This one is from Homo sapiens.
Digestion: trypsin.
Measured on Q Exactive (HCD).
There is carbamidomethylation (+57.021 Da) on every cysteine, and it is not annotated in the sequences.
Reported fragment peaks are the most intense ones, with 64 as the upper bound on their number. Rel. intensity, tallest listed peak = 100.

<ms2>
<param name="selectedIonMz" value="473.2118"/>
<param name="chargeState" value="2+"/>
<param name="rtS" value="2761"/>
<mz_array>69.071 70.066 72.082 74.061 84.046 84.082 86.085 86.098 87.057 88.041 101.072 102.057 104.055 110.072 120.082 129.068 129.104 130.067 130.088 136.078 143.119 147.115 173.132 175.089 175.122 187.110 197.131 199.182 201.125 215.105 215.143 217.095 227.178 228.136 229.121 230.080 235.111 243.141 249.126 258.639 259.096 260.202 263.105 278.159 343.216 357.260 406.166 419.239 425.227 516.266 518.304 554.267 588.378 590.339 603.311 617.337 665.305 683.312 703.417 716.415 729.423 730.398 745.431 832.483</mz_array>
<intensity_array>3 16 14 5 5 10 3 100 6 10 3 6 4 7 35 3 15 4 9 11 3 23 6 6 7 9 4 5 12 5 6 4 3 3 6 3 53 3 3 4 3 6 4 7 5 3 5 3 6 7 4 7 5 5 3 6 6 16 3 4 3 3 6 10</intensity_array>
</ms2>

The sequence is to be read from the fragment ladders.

For precursor m/z 473.2118 and charge 2+: neutral mass 944.409 Da.

y series, C-terminal end first, starting from the mass of water plus a proton (19.018):
y1 147.115: +128.097 = K
y2 278.159: +131.044 = M
y3 425.227: +147.068 = F
y4 554.267: +129.040 = E
y5 683.312: +129.045 = E
From the end of the y ladder to the whole peptide (MH+): 262.10 = possibly D + F (order not shown)

What the steps support is [gap 262.10]EEFMK; they leave the rest open.

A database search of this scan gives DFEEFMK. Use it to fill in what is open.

DF weighs 262.095, for the gap of 262.10.
Whole peptide: calculated 944.395 Da, measured 944.409.

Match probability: 99%
Peak assignments: 147.12 y1, 278.16 y2, 425.23 y3, 554.27 y4, 683.31 y5, 263.11 b2, 129.10 y1-H2O, 130.09 y1-NH3, 665.31 y5-H2O, 88.04 a1, 235.11 a2, 406.17 int. FEE, 84.05 imm(E-H2O), 84.08 imm(K-NH3), 102.06 imm(E), 104.06 imm(M), 120.08 imm(F)